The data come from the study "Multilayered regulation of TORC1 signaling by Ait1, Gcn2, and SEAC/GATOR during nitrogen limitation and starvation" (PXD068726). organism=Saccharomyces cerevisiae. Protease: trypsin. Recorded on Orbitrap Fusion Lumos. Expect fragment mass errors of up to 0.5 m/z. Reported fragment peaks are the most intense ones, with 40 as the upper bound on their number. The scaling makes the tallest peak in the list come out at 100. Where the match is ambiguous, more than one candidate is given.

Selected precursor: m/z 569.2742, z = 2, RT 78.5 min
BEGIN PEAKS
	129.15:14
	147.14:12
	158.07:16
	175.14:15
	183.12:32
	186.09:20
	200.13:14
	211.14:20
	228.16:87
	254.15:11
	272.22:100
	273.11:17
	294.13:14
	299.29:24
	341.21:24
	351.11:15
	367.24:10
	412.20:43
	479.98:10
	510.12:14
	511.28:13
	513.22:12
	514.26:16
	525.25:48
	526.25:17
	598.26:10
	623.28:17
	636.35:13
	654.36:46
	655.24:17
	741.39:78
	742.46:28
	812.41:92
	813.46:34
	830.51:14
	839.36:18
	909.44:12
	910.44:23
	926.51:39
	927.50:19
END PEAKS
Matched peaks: 158.07: y1-17, 175.14: y1, 200.13: a2, 211.14: b2-17, 228.16: b2, 254.15: y2-18, 272.22: y2, 299.29: b3, 341.21: y3-98, 412.20: y4-98, 510.12: y4, 525.25: y5-98, 526.25: y5-98+i, 623.28: y5, 654.36: y6-98, 655.24: y6-98+i, 741.39: y7-98, 742.46: y7-98+i, 812.41: y8-98, 813.46: y8-98+i, 839.36: y7, 910.44: y8, 926.51: y9-98, 927.50: y9-98+i
First choice: INASELAS[+79.9663]PR
P(correct): 0.99
Modified residues: phosphorylation on S8 | Calculated mass: 1136.5227 Da | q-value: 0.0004 | Taxon: Saccharomyces cerevisiae | Measured neutral mass: 1136.534 Da